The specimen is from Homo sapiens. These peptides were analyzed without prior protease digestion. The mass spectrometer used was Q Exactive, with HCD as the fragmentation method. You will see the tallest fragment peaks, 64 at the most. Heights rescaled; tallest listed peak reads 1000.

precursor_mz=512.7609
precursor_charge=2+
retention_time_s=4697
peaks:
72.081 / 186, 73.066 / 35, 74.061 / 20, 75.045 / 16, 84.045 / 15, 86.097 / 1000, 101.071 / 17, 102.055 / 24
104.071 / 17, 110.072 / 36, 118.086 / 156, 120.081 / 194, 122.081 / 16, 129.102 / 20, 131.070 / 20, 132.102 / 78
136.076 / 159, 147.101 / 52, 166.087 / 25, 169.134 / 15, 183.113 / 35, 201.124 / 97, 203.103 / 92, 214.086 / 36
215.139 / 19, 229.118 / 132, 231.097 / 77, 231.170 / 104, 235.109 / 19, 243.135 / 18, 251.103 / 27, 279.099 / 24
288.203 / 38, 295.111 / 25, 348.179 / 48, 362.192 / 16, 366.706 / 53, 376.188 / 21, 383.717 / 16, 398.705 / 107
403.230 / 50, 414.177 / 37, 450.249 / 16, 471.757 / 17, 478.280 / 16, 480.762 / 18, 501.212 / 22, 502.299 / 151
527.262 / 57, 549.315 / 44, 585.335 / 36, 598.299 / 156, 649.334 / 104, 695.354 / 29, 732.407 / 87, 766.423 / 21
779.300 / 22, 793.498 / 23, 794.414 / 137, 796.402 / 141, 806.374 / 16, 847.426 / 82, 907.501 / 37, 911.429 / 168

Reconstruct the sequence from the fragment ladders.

The precursor, m/z 512.7609 with charge state 2+, has neutral mass 1023.507 Da.

Reading the y ions from the C-terminus, with water plus a proton (19.018) as the start:
y1 132.102: +113.084 = L/I
y2 288.203: +156.101 = R
y3 403.230: +115.027 = D
y4 502.299: +99.069 = V
y5 649.334: +147.035 = M(+15.99)
y6 796.402: +147.068 = F
y7 911.429: +115.027 = D
Delta mass, final y ion to intact peptide (MH+): 113.09 = L/I

From the N-terminus, the b series, with one proton (1.007) as its origin:
b2 229.118: +228.111 = possibly D + L/I, or E + V, or M + P
b3 376.188: +147.070 = F

Result: IDFM(ox)VDRL, 1023.506 Da (calculated). Telling L from I takes more than these masses.

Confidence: 99%
Labelled peaks: {"72.081": "imm(V)", "86.097": "imm(L/I)", "120.081": "imm(F)", "132.102": "y1", "201.124": "a2", "229.118": "b2", "288.203": "y2", "295.111": "FM(ox) internal", "366.706": "y6-CH4SO^2", "376.188": "b3", "398.705": "y6^2", "403.230": "y3", "480.762": "p-CH4SO^2", "502.299": "y4", "585.335": "y5-CH4SO", "649.334": "y5", "732.407": "y6-CH4SO", "796.402": "y6", "847.426": "y7-CH4SO", "911.429": "y7"}
Likely also present: FEHLAPVLV, charge 2, m/z 512.79; its peaks: y1 118.086, y2 231.170, b3 414.177, b4 527.262, b5 598.299, b6 695.354, b8 907.501